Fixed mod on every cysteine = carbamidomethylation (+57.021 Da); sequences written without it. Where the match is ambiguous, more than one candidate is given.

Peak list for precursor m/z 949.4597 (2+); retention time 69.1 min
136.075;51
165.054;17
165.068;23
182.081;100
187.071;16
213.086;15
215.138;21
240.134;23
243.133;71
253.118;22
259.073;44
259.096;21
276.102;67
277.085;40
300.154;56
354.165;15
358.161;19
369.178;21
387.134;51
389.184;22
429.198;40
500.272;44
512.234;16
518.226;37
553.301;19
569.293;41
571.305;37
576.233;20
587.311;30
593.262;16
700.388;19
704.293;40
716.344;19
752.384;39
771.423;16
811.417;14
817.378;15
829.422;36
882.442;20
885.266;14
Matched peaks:
- 136.075: Y immonium
- 182.081: y1
- 187.071: b2
- 253.118: y2
- 300.154: b3
- 358.161: internal-DLE
- 389.184: internal-M(+15.99)QI
- 429.198: b4
- 500.272: internal-LKEE
- 512.234: b5-CH4SO
- 518.226: internal-LEM(+15.99)Q
- 576.233: b5
- 704.293: b6
- 752.384: y6
- 817.378: b7
Best match: ADLEM(+15.99)QIESLKEELAY
Match confidence: 0.99
Mods: oxidation on M5
Monoisotopic mass: 1896.9027 Da
Mass error: +1.2 ppm
Matched intensity: 43%
Cleavages seen: 9 of 15
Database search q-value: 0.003
Precursor neutral mass: 1896.905 Da
Peptide ends: one end was not made by the enzyme
Residues whose order the peaks leave open: A1-D2, E8-L10, K11-L14

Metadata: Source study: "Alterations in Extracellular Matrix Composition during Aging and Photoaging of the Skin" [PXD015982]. Organism of origin: Homo sapiens. Experimental condition: material: skin, hip. Protease for the digest: trypsin. The mass spectrometer used for acquisition was LTQ Orbitrap Velos.